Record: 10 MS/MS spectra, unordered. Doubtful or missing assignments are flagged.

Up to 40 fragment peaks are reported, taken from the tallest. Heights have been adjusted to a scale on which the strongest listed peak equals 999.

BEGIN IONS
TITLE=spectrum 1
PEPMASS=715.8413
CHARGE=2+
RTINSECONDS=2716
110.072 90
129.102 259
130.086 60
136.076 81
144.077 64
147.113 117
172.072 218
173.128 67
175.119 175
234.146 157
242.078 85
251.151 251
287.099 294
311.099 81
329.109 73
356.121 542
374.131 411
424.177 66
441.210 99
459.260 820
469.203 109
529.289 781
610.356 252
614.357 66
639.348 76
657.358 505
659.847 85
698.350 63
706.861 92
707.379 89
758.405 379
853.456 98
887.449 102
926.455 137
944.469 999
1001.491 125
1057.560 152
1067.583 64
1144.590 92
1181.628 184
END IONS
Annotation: y10+ at 944.469, y5+ at 459.260, b4-H2O+ at 356.121, y7+ at 657.358, b4+ at 374.131, y8+ at 758.405, b3+ at 287.099, y1-H2O+ at 129.102, b2+ at 172.072, y2+ at 234.146, y11+ at 1057.560, y10-H2O+ at 926.455, y1+ at 147.113, b5-H2O+ at 469.203, y9+ at 887.449, y12+ at 1144.590, y7-H2O+ at 639.348, a2+ at 144.077, y1-NH3+ at 130.086
Call: (+57.02)-GGDSIGETPTPGASK, moderate, 75%; else other, very low, 25%
Precursor neutral mass: 1429.668 Da

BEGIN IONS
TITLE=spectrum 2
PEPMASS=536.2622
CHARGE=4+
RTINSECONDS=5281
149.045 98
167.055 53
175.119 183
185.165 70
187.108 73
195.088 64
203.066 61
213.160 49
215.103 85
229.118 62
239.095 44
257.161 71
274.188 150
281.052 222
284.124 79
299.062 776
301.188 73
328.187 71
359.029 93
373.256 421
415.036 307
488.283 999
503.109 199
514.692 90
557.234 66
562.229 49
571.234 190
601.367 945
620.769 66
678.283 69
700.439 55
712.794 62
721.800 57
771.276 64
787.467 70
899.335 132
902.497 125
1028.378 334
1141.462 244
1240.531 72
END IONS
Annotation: none made
Call: no peptide assigned
Precursor neutral mass: 2141.020 Da

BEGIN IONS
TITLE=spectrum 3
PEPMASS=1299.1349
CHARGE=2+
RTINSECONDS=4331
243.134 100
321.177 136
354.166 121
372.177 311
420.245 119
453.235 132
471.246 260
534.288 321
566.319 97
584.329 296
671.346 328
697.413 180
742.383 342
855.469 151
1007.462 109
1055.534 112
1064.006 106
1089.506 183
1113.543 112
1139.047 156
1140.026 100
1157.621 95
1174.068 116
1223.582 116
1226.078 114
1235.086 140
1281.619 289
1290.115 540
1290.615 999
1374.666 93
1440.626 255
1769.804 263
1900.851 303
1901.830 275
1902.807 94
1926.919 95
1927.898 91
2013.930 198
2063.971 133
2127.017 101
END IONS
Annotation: prec-NH3++ at 1290.615, prec-H2O++ at 1290.115, y7+ at 742.383, y6+ at 671.346, y5+ at 534.288, b3+ at 372.177, y17+ at 1900.851, b5+ at 584.329, b4+ at 471.246, y18+ at 2013.930, b19++ at 1089.506, b6+ at 697.413, b20++ at 1139.047, y8+ at 855.469, y3+ at 321.177, b18+ at 2063.971, b4-H2O+ at 453.235, b3-H2O+ at 354.166, y4+ at 420.245, b22++ at 1226.078, y20++ at 1113.543, y18++ at 1007.462, y19++ at 1064.006, y19+ at 2127.017, b2+ at 243.134, b5-H2O+ at 566.319, b17+ at 1926.919
Call: ELEVLLM(+15.99)CNKSYCAEIAHNVSSK, very high, 99%
Chemical formula: C110H181N29O37S3
Explained intensity: 75%
Species: Homo sapiens
Precursor neutral mass: 2596.255 Da

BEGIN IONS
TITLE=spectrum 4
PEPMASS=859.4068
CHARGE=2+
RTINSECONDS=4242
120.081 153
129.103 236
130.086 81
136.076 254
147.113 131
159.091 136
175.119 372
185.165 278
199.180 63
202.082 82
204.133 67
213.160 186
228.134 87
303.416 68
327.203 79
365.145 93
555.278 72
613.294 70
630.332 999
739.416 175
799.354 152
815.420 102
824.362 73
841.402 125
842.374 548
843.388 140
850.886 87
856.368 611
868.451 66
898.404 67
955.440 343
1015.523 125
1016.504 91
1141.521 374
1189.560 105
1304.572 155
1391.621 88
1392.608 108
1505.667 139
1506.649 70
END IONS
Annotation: y7+ at 856.368, y9+ at 1141.521, y8+ at 955.440, a2+ at 185.165, imm(Y) at 136.076, y1-H2O+ at 129.103, b2+ at 213.160, y10+ at 1304.572, y6+ at 799.354, y12+ at 1505.667, imm(W) at 159.091, y1+ at 147.113, NSY internal at 365.145, y11+ at 1391.621, LN internal at 228.134, prec-NH3++ at 850.886, NS internal at 202.082, y1-NH3+ at 130.086, b3+ at 327.203, y5+ at 613.294
Call: VLNSYWVGE(+57.02)DSTYK, low, 55%; else other, low, 45%
Precursor neutral mass: 1716.799 Da

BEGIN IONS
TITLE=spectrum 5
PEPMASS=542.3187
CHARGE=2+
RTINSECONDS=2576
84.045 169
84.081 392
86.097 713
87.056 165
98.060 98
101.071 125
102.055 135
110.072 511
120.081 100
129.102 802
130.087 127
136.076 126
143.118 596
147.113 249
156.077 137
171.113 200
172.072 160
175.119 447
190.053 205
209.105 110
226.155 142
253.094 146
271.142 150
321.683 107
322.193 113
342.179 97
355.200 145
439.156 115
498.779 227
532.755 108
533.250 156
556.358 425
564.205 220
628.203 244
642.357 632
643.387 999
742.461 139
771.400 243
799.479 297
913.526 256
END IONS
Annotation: y5+ at 643.387, imm(L/I) at 86.097, a2+ at 143.118, y1+ at 175.119, y4+ at 556.358, y7+ at 799.479, y8+ at 913.526, b2+ at 171.113, imm(N) at 87.056, NG internal at 172.072, NGV internal at 271.142, y6+ at 742.461, y5++ at 322.193, b4+ at 342.179
Call: GINGVSPK(+57.02)VR, moderate, 70%; else other, very low, 30%
Precursor neutral mass: 1082.623 Da

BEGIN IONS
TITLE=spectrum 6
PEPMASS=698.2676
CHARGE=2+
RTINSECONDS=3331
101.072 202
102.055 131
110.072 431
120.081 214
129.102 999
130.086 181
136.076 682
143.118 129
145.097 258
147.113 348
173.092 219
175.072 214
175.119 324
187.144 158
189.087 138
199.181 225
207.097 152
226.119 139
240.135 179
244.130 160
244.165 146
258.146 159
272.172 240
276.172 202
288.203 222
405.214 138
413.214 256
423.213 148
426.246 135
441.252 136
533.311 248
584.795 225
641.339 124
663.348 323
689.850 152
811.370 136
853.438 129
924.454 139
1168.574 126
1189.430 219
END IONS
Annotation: b11+ at 1189.430, a2+ at 175.072, y2+ at 207.097, y2-H2O+ at 189.087, imm(E) at 102.055
Call: DSSSTNLESMDTS and a sodium ion in place of a proton (+21.982 Da), position not fixed by the fragments, low, 40%; else other, low, 60%
Precursor neutral mass: 1394.521 Da

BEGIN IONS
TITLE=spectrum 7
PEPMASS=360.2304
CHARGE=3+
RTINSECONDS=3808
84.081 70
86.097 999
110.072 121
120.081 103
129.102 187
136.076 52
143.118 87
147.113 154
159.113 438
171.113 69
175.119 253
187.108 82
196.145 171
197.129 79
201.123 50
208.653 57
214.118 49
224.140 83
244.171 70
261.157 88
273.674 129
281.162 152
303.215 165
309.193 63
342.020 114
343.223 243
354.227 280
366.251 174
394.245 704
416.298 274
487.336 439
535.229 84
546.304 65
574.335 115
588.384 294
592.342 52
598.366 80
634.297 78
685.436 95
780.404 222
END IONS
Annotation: none made
Call: unassigned
Precursor neutral mass: 1077.669 Da

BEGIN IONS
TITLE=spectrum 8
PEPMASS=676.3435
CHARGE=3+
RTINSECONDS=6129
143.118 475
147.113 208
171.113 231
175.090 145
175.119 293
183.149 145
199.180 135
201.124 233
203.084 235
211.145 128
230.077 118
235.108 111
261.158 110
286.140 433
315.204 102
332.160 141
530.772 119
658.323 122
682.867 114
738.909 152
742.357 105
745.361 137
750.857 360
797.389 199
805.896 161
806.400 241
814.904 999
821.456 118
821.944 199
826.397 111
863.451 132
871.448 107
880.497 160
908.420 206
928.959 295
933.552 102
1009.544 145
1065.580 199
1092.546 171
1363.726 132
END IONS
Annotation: y14++ at 814.904, a2+ at 143.118, b3+ at 286.140, y16++ at 928.959, y14-H2O++ isotope at 806.400, y2-NH3+ at 201.124, b2+ at 171.113, y1+ at 147.113, y14-H2O++ at 805.896, IP-CO internal at 183.149, SFP internal at 332.160, IP internal at 211.145, SF internal at 235.108, y15++ at 871.448, y3+ at 315.204
Call: GLDIPLLDNVINYSFPAK plus a calcium ion in place of two protons (+37.947 Da), site not determined, low, 40%; else other, low, 60%
Precursor neutral mass: 2026.009 Da

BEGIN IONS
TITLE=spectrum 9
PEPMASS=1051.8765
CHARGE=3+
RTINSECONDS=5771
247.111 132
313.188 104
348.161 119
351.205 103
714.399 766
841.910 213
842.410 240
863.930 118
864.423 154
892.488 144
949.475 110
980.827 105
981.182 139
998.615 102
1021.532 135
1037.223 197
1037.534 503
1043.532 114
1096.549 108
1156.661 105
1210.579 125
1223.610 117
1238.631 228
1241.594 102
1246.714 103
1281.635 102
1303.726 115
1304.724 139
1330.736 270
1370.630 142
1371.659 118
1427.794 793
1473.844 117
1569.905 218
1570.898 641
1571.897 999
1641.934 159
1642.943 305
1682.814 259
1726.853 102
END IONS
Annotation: none made
Call: unidentified
Precursor neutral mass: 3152.608 Da

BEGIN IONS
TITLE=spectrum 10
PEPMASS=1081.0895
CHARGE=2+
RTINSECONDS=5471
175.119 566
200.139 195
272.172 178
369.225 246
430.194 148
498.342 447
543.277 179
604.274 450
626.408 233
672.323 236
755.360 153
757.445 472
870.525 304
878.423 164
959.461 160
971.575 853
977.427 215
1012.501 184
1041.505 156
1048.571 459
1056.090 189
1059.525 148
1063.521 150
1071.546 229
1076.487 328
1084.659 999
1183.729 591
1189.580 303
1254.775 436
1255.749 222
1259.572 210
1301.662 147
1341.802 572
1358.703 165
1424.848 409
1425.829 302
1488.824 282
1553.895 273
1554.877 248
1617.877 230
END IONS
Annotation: y9+ at 1084.659, y8+ at 971.575, y10+ at 1183.729, y12+ at 1341.802, y1+ at 175.119, y6+ at 757.445, y4+ at 498.342, y11+ at 1254.775, b10+ at 1076.487, y7+ at 870.525, b11+ at 1189.580, y13+ at 1488.824, b6+ at 672.323, y14+ at 1617.877, b9+ at 977.427, b2+ at 200.139, b10-CH4SO+ at 1012.501, b5+ at 543.277, b7-CH4SO+ at 755.360, b4+ at 430.194
Call: AKDDLEM(+15.99)SAVITIMQPILR via the M+1 peak, high, 90%
Chemical formula: C93H162N24O30S2
Explained intensity: 62%
Species: Homo sapiens
Precursor neutral mass: 2160.164 Da (M+1 peak)

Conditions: Source species: Homo sapiens. Whole cell lysates pulled down with anti-Flag affinity gel; eluates run on SDS-PAGE, Coomassie-stained, all bands excised and in-gel digested; LC-MS/MS on Q Exactive HF; proteins searched against human UniProt at 1% FDR. Protease used: trypsin. How were the spectra acquired? On Q Exactive HF, using HCD.